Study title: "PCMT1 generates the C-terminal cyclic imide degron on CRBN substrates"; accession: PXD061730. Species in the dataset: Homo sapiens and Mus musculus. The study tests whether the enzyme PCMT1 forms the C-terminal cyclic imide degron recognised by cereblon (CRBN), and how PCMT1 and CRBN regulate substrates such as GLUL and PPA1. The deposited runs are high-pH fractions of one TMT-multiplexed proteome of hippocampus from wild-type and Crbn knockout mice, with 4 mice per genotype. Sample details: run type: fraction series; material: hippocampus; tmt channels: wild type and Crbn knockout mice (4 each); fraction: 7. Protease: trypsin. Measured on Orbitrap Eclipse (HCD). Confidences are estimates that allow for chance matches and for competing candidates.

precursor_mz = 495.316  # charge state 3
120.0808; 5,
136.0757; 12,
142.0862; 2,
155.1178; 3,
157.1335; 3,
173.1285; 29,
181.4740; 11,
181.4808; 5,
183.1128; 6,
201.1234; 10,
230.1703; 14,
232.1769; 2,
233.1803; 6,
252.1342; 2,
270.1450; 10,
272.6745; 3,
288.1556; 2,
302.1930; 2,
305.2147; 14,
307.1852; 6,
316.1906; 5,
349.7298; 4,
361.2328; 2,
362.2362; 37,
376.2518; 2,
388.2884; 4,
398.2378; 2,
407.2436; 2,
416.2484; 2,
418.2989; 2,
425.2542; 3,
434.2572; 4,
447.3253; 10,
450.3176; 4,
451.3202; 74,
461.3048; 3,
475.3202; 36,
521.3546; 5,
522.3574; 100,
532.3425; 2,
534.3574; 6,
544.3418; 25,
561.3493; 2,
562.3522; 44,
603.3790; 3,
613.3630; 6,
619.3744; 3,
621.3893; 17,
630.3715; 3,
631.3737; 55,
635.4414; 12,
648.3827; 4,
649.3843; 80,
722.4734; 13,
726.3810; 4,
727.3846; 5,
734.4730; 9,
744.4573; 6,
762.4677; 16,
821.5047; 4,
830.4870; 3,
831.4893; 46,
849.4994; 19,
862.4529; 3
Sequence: (+304.21)-GLSSLSLAK(+304.21)
Estimated confidence: 99%
Mods: a TMTpro tag on the N-terminus and a TMTpro tag on K9
Molecular formula: C54[13C]14H120N12[15N]4O19
Calculated monoisotopic mass: 1482.9267 Da
Bond coverage: 8 of 8
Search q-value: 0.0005
Protein match: Rho guanine nucleotide exchange factor 2 (Arhgef2, Q60875)
Taxon: Mus musculus
Interpreted peaks:
451.32: y1
522.36: y2
635.44: y3
722.47: y4
362.24: b1
475.32: b2
562.35: b3
649.38: b4
762.47: b5
849.50: b6
544.34: b3-H2O
631.37: b4-H2O
744.46: b5-H2O
831.49: b6-H2O
447.33: a2
534.36: a3
621.39: a4
734.47: a5
821.50: a6
173.13: internal LS-CO
183.11: internal LS-H2O
201.12: internal LS
270.15: internal LSS-H2O
288.16: internal LSS
305.21: tag ion